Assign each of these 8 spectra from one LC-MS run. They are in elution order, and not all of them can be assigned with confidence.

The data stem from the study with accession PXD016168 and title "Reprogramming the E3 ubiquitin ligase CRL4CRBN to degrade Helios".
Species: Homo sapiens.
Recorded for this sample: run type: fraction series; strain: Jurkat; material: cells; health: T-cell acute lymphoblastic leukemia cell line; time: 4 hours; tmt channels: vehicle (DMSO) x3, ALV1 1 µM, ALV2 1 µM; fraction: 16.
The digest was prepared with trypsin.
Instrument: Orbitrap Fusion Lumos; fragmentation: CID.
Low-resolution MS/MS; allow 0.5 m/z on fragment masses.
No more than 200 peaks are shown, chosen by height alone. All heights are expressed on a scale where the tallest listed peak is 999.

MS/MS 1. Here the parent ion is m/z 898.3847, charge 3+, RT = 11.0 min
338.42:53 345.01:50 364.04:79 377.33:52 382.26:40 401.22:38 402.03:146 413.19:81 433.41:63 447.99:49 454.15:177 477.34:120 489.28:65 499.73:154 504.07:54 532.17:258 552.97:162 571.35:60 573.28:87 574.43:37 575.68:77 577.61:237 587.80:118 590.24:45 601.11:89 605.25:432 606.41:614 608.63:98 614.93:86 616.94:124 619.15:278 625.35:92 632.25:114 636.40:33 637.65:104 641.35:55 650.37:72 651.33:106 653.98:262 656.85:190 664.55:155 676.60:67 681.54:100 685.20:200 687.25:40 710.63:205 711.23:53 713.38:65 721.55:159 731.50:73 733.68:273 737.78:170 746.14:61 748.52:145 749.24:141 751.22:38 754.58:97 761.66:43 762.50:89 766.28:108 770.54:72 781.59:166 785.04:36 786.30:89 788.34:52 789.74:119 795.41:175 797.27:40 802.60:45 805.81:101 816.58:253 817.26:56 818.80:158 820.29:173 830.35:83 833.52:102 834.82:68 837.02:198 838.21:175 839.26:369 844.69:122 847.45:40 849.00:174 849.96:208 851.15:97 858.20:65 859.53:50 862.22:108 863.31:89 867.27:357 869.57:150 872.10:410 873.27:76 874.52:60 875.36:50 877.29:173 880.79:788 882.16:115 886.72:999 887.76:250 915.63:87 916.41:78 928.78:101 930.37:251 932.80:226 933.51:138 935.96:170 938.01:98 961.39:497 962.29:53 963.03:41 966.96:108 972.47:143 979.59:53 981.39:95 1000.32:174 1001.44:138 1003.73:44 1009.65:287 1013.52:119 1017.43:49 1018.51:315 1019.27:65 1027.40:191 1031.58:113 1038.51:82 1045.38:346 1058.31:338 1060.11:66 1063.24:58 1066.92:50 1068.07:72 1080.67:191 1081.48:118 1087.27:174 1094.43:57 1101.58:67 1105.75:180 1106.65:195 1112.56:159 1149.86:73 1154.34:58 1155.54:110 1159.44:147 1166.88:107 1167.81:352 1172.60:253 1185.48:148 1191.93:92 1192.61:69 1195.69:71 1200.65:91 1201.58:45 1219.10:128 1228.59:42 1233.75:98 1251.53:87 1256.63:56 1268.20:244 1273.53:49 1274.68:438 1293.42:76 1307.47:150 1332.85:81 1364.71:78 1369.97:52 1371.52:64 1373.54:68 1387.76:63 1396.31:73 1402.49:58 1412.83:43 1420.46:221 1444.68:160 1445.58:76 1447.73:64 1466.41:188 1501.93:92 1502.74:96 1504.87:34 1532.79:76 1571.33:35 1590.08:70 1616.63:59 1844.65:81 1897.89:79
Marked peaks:
m/z 477.34: b2
m/z 532.17: y6
m/z 605.25: b4
m/z 619.15: y7
m/z 625.35: y17++
m/z 653.98: y18++
m/z 710.63: y20++
m/z 789.74: y22++
m/z 817.26: b6
m/z 847.45: y11
m/z 867.27: y24++ or b19++
m/z 886.72: b20-H2O++
m/z 961.39: y13 or b8
m/z 1000.32: b9-H2O or b24-H2O++
m/z 1009.65: b24++
m/z 1018.51: b9
m/z 1045.38: y28++
m/z 1080.67: y29++
m/z 1166.88: b29++
m/z 1172.60: b11
m/z 1192.61: y16
m/z 1273.53: b12
m/z 1387.76: b14
m/z 1420.46: y20
m/z 1444.68: b15
m/z 1445.58: b15 isotope
Candidate peptides:
#1 (tmt)-SC(cam)GAPDGSGPGTGGGGSGSGGGGGGSGGGS(fo)AR: outside chance

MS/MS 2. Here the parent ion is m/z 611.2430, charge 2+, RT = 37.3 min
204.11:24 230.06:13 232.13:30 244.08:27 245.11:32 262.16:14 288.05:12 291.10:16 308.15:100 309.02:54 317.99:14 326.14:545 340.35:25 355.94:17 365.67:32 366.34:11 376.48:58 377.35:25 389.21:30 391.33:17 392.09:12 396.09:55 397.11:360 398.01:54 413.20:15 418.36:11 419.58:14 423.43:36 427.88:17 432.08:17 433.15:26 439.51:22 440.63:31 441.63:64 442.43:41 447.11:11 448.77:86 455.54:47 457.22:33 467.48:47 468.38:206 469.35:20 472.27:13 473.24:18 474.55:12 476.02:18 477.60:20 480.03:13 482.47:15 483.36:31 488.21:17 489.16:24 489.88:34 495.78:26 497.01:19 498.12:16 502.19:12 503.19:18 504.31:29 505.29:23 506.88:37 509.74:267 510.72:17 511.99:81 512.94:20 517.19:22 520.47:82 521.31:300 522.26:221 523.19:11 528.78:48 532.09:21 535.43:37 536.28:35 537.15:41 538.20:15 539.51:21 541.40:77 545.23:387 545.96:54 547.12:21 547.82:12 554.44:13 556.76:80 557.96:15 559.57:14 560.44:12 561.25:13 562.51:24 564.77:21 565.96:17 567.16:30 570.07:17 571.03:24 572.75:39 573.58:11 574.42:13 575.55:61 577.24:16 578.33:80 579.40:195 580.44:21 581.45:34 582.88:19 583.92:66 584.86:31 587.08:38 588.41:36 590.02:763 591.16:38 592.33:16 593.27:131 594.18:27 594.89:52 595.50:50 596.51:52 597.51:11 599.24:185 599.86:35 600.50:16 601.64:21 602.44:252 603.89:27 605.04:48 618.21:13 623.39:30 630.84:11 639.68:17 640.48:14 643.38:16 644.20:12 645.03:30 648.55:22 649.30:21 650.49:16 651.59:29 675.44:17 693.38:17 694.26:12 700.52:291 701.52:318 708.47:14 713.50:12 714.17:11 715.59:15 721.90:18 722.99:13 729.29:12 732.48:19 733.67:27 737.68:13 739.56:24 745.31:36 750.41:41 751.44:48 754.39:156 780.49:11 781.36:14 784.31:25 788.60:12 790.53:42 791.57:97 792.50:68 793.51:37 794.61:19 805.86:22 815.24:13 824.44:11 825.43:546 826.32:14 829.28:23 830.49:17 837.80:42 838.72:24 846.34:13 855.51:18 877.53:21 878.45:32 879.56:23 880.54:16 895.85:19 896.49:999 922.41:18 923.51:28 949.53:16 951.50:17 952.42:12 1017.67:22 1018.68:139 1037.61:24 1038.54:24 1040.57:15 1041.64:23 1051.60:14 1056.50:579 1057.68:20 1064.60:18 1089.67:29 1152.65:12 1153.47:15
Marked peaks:
m/z 308.15: y2-H2O
m/z 326.14: y2
m/z 397.11: y3
m/z 398.01: y3 isotope
m/z 468.38: y4
m/z 469.35: y4 isotope
m/z 599.24: y5
m/z 602.44: precursor-H2O++
m/z 623.39: b3
m/z 754.39: b4
m/z 825.43: b5
m/z 826.32: b5 isotope
m/z 829.28: y7
m/z 878.45: b6-H2O
m/z 879.56: b6-H2O isotope
m/z 896.49: b6
m/z 1038.54: b7-H2O
m/z 1056.50: b7
m/z 1057.68: b7 isotope
Candidate peptides:
#1 (tmt)-YDDMAAC(cam)M(ox): secure
Molecular formula: C46[13C]4H77N10[15N]O18S3 | Theoretical neutral mass: 1220.4715 Da | Explained intensity: 36% | Bonds covered: 6 of 7

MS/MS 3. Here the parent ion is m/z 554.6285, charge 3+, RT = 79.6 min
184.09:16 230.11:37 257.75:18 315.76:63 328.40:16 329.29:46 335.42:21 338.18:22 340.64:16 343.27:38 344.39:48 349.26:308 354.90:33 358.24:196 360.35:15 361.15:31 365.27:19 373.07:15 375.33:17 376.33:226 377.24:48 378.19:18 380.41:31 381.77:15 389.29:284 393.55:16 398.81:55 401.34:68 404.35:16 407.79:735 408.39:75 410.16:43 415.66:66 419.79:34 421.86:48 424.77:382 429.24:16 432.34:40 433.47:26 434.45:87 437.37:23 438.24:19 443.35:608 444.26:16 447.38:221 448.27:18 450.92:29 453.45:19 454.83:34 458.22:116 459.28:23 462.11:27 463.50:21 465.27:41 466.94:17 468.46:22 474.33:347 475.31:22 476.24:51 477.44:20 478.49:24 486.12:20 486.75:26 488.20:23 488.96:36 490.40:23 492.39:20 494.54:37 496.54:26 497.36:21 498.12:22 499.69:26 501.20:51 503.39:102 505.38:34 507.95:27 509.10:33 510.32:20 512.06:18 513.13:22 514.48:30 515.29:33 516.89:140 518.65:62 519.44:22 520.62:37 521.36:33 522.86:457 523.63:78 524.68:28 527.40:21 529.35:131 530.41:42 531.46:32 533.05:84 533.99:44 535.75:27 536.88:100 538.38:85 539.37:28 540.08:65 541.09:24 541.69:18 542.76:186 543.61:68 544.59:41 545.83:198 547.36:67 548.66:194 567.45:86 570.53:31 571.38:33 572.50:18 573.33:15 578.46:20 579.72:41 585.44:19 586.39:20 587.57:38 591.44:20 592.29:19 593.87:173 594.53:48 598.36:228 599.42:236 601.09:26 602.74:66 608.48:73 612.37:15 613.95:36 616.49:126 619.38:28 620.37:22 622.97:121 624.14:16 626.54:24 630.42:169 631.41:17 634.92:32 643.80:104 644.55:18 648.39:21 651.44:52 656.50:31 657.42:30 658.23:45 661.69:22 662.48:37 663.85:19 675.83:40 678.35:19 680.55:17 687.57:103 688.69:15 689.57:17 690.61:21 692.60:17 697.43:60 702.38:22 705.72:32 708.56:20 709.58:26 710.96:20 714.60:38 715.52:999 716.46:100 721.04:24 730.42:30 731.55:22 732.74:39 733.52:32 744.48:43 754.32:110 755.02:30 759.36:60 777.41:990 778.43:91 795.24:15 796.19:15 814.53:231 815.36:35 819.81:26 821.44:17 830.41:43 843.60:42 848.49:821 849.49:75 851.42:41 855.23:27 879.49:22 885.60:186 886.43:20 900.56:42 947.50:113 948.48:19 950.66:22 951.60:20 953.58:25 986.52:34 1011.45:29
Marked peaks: none made
Candidate peptides: unknown

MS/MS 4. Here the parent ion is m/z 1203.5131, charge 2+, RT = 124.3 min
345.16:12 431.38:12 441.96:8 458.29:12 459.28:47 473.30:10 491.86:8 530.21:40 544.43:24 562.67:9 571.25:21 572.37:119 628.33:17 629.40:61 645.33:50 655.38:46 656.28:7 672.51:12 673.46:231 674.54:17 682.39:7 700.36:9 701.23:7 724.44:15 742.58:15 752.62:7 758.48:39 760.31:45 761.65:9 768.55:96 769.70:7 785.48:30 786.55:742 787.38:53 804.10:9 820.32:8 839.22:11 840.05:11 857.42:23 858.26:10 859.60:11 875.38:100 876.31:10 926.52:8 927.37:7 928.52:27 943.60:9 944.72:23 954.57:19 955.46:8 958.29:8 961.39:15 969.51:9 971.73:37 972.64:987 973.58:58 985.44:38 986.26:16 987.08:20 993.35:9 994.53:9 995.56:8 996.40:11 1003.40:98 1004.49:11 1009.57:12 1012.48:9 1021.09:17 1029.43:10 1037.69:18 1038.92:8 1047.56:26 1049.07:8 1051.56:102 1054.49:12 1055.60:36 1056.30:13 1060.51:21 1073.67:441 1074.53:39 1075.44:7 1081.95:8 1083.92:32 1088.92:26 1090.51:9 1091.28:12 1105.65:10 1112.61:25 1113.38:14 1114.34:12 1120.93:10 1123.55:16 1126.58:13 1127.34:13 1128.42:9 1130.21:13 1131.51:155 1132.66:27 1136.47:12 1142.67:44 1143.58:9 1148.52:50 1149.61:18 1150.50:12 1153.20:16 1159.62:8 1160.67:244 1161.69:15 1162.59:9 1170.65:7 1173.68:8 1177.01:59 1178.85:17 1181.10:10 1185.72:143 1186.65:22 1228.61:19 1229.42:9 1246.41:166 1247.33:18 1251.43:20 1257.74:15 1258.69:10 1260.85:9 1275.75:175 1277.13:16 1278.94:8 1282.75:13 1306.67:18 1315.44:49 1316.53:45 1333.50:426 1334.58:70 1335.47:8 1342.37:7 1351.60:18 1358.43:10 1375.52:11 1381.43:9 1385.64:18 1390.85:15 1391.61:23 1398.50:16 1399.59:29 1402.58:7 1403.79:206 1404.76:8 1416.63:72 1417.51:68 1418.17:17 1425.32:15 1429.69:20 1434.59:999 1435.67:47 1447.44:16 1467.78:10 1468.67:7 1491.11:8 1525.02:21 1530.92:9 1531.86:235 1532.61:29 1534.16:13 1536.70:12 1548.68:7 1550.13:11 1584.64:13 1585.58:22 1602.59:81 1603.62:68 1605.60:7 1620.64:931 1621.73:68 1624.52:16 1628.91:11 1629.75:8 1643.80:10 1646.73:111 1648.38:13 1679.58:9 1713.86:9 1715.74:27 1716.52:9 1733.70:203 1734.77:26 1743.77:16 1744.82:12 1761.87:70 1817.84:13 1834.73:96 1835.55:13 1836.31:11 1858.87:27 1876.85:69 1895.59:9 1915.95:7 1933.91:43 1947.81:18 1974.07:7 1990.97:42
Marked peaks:
m/z 459.28: b2
m/z 530.21: y6
m/z 544.43: a3
m/z 572.37: b3
m/z 645.33: y7
m/z 655.38: b4-H2O
m/z 656.28: b4-H2O isotope
m/z 673.46: b4
m/z 674.54: b4 isotope
m/z 758.48: a5
m/z 760.31: y8
m/z 768.55: b5-H2O
m/z 769.70: b5-H2O isotope
m/z 786.55: b5
m/z 787.38: b5 isotope
m/z 857.42: y9-H2O
m/z 858.26: y9-H2O isotope
m/z 875.38: y9
m/z 876.31: y9 isotope
m/z 944.72: a6
m/z 972.64: b6
m/z 973.58: b6 isotope
m/z 985.44: y10-H2O
m/z 986.26: y10-H2O isotope
m/z 1003.40: y10
m/z 1004.49: y10 isotope
m/z 1055.60: b7-H2O
m/z 1073.67: b7
m/z 1074.53: b7 isotope
m/z 1131.51: y11
m/z 1142.67: b8-H2O
m/z 1143.58: b8-H2O isotope
m/z 1160.67: b8
m/z 1161.69: b8 isotope
m/z 1246.41: y12
m/z 1247.33: y12 isotope
m/z 1275.75: b9
m/z 1315.44: y13-H2O
m/z 1333.50: y13
m/z 1334.58: y13 isotope
m/z 1403.79: b10
m/z 1404.76: b10 isotope
m/z 1416.63: y14-H2O
m/z 1434.59: y14
m/z 1435.67: y14 isotope
m/z 1531.86: b11
m/z 1602.59: y15-H2O
m/z 1620.64: y15
m/z 1621.73: y15 isotope
m/z 1646.73: b12
m/z 1715.74: y16-H2O
m/z 1733.70: y16
m/z 1734.77: y16 isotope
m/z 1761.87: b13
m/z 1834.73: y17
m/z 1835.55: y17 isotope
m/z 1858.87: b14-H2O
m/z 1876.85: b14
m/z 1933.91: b15
m/z 1990.97: b16
Candidate peptides:
#1 (tmt)-DNLTLWTSDQQDDDGGEGN(-nh3)N: outside chance
#2 (tmt)-DNLTLWTSDQQDDDGGEGNN(-nh3): outside chance
Same sequence; the site is what is uncertain.

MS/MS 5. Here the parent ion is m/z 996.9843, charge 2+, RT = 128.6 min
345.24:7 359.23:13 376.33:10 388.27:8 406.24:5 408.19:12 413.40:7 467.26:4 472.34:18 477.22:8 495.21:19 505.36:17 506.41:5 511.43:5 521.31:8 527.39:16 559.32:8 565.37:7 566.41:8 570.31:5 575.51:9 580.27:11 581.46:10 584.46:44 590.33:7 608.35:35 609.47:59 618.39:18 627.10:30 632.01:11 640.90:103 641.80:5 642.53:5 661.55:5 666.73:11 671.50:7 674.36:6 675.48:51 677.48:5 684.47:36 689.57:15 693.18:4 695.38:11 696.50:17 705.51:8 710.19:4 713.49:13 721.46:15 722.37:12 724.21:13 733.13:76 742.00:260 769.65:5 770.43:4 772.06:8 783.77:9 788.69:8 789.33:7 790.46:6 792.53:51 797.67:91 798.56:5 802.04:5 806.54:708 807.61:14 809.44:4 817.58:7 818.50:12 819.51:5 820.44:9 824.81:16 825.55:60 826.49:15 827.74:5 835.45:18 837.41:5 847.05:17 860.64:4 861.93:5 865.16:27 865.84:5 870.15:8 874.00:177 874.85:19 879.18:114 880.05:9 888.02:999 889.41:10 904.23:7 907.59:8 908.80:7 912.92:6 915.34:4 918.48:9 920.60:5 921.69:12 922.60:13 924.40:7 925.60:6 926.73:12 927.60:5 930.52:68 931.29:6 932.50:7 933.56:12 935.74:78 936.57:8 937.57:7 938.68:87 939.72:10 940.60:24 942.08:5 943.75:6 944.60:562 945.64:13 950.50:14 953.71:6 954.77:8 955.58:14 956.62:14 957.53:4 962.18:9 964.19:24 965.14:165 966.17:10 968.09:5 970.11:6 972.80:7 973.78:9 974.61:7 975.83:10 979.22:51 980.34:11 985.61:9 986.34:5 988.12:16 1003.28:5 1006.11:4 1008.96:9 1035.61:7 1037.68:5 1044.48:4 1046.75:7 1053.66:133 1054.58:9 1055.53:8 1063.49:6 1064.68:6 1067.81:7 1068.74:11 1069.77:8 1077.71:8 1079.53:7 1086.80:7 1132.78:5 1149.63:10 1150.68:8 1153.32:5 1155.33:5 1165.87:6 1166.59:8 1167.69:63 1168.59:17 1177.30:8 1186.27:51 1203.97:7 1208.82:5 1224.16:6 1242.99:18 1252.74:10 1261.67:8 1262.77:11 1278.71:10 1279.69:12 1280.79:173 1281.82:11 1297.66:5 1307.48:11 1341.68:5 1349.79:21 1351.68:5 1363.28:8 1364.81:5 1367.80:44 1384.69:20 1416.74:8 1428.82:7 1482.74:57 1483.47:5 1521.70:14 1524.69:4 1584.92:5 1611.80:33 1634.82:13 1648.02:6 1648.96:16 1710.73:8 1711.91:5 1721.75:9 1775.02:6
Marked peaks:
m/z 584.46: b8++
m/z 608.35: y5-H2O
m/z 609.47: b3
m/z 640.90: b9++
m/z 684.47: b10++
m/z 742.00: b11++
m/z 797.67: a5 or b12-H2O++
m/z 806.54: b12++
m/z 825.55: b5
m/z 826.49: b5 isotope
m/z 879.18: b13-H2O++
m/z 888.02: b13++
m/z 938.68: b6
m/z 939.72: b6 isotope
m/z 940.60: y8
m/z 944.60: b14++
m/z 1053.66: b7
m/z 1054.58: b7 isotope
m/z 1167.69: b8
m/z 1168.59: b8 isotope
m/z 1280.79: b9
m/z 1281.82: b9 isotope
m/z 1349.79: b10-H2O
m/z 1367.80: b10
m/z 1384.69: y12
m/z 1482.74: b11
m/z 1611.80: b12
Candidate peptides:
#1 (tmt)-ELHSELDNLSDEYLS: secure
Molecular formula: C83[13C]4H134N19[15N]O33 | Theoretical neutral mass: 1991.9527 Da | Explained intensity: 63% | Bonds covered: 11 of 14

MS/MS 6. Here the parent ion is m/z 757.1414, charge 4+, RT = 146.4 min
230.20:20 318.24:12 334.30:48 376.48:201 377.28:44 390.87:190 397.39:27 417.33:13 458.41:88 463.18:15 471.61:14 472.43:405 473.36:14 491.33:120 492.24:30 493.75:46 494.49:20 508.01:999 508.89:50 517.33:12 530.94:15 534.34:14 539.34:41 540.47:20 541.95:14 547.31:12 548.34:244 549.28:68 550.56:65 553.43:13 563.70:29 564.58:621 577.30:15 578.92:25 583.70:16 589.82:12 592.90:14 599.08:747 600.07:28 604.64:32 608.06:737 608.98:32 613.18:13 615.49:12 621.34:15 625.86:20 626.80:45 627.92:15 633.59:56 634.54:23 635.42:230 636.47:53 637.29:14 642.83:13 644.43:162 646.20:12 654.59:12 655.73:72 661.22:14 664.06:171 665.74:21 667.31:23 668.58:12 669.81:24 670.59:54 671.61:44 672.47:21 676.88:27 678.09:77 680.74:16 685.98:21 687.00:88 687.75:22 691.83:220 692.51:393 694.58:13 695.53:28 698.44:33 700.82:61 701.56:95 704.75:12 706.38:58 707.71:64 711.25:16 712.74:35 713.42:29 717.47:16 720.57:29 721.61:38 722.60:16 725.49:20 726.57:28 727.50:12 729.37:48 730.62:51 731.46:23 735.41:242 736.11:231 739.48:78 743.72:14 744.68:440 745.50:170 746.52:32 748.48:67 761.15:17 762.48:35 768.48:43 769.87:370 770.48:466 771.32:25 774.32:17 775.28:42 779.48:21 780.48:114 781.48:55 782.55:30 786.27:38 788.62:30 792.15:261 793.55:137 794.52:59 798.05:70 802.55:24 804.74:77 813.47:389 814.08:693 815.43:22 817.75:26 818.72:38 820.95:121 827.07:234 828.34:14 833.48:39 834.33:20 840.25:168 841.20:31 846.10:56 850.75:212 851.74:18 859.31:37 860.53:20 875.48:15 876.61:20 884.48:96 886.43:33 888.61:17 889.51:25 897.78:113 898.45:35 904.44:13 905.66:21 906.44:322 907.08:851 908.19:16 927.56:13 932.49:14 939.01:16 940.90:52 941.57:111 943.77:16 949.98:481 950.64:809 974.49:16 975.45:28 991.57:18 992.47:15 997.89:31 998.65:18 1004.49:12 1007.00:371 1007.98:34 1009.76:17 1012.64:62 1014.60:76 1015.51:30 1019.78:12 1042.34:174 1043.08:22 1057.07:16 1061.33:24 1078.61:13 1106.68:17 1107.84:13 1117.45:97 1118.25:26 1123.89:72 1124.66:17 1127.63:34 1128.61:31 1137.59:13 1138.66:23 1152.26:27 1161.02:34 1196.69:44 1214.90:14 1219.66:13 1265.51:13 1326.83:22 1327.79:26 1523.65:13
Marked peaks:
m/z 376.48: y1
m/z 390.87: b6++
m/z 472.43: b7++
m/z 491.33: y2
m/z 492.24: y2 isotope
m/z 508.01: b8++
m/z 548.34: y3
m/z 549.28: y3 isotope
m/z 564.58: b9++
m/z 608.06: b10++
m/z 635.42: y4
m/z 636.47: y4 isotope
m/z 664.06: y11++
m/z 667.31: b5
m/z 706.38: y5
m/z 735.41: b12-H2O++
m/z 744.68: b12++
m/z 762.48: b6-H2O
m/z 769.87: y13++
m/z 780.48: b6
m/z 781.48: b6 isotope
m/z 793.55: y6
m/z 794.52: y6 isotope
m/z 813.47: y14++
m/z 827.07: b22+++
m/z 850.75: b14++
m/z 897.78: y15-H2O++
m/z 906.44: y7 or y15++
m/z 949.98: y16++
m/z 1007.00: y17++
m/z 1014.60: b8
m/z 1015.51: b8 isotope
m/z 1042.34: y18++
m/z 1117.45: b19++
m/z 1127.63: b9
m/z 1326.83: y11
Candidate peptides:
#1 (tmt)-AHDGGIYAISWSPDS(-h2o)THLLSASGDK(tmt): uncertain
#2 (tmt)-AHDGGIYAISWSPDST(-h2o)HLLSASGDK(tmt): uncertain
#3 (tmt)-AHDGGIYAISWSPD(-h2o)STHLLSASGDK(tmt): outside chance
Same sequence; the site is what is uncertain.

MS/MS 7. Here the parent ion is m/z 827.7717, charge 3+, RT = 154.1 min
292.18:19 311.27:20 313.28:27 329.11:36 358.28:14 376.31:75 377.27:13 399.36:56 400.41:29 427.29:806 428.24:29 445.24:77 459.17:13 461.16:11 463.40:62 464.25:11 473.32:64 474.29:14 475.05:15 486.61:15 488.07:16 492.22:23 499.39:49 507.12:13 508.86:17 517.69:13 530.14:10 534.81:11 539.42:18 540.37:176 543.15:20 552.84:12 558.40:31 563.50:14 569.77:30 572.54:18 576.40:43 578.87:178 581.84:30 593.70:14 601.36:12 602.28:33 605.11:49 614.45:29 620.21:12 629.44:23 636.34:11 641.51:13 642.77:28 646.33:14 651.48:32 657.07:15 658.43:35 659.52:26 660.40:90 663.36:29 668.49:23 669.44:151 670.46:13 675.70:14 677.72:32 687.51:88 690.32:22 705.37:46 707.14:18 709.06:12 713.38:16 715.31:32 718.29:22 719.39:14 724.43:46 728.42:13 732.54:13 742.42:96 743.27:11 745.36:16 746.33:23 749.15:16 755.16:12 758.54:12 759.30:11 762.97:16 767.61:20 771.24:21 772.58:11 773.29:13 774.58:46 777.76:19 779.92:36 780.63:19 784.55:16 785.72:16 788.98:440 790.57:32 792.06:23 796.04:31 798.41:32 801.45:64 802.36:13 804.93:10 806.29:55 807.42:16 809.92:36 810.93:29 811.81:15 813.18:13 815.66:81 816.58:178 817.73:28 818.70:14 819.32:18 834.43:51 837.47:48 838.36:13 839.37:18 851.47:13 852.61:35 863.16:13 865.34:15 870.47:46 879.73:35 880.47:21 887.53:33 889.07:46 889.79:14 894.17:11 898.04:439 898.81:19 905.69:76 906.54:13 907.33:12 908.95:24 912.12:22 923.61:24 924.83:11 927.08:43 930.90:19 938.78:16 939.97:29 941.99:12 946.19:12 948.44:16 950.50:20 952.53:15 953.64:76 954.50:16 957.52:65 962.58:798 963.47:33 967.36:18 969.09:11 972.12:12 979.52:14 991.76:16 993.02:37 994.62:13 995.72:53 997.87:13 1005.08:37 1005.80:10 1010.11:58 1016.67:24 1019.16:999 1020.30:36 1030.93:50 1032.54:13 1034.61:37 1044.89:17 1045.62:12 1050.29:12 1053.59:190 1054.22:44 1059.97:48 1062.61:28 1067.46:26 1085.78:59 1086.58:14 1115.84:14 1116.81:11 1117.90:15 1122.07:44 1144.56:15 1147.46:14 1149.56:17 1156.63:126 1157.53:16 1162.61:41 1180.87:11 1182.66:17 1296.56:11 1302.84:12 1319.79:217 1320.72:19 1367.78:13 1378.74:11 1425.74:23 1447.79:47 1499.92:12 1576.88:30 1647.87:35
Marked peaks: none made
Candidate peptides: not identified

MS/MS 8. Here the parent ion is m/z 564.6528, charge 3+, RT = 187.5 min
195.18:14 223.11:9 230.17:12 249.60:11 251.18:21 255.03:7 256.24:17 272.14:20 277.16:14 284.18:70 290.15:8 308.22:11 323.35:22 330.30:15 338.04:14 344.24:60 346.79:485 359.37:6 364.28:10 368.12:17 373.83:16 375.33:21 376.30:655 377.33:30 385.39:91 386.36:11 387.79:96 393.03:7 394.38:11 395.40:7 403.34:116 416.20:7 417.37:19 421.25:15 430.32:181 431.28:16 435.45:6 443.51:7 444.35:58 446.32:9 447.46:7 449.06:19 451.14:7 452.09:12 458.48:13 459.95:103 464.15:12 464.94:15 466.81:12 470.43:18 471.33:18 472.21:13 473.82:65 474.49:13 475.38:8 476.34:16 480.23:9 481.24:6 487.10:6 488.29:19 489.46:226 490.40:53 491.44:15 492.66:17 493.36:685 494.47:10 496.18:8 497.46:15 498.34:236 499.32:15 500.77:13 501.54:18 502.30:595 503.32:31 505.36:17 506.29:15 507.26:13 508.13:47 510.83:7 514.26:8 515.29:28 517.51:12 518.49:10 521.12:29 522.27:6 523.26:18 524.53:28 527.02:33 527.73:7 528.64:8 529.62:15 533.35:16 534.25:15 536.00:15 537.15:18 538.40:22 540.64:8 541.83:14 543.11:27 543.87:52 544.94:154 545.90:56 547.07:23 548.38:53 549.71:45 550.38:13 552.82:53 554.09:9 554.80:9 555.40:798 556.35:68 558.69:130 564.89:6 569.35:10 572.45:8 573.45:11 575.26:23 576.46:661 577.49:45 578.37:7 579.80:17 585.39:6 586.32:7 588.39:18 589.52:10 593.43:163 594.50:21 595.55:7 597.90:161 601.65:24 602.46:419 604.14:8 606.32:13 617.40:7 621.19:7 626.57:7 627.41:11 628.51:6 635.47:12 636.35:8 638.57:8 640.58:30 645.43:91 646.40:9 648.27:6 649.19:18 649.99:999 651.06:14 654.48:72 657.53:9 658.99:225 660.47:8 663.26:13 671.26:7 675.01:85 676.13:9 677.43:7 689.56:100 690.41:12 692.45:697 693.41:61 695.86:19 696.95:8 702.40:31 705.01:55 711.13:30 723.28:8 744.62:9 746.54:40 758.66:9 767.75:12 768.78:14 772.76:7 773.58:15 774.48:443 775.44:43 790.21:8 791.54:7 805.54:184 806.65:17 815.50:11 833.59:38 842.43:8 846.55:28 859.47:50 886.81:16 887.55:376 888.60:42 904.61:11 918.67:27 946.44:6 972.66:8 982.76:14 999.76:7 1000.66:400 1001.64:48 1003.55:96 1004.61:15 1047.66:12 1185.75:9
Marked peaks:
m/z 344.24: b1
m/z 346.79: y6++
m/z 385.39: y3
m/z 386.36: y3 isotope
m/z 387.79: b5++
m/z 403.34: y7++
m/z 459.95: y8++
m/z 498.34: y4 or b3
m/z 524.53: y9++
m/z 538.40: y5-NH3
m/z 555.40: y5
m/z 556.35: y5 isotope
m/z 558.69: precursor-H2O+++
m/z 597.90: y10++ or b9++
m/z 645.43: b4
m/z 646.40: b4 isotope
m/z 654.48: b10++
m/z 675.01: y12++
m/z 692.45: y6
m/z 693.41: y6 isotope
m/z 711.13: b11++
m/z 774.48: b5
m/z 775.44: b5 isotope
m/z 805.54: y7
m/z 806.65: y7 isotope
m/z 887.55: b6
m/z 888.60: b6 isotope
m/z 918.67: y8
m/z 1000.66: b7
m/z 1001.64: b7 isotope
Candidate peptides:
#1 (tmt)-NPGFEIIHGLLD(-h2o)R: probable
Molecular formula: C75[13C]4H123N20[15N]O20 | Theoretical neutral mass: 1690.9358 Da | Explained intensity: 39% | Bonds covered: 8 of 12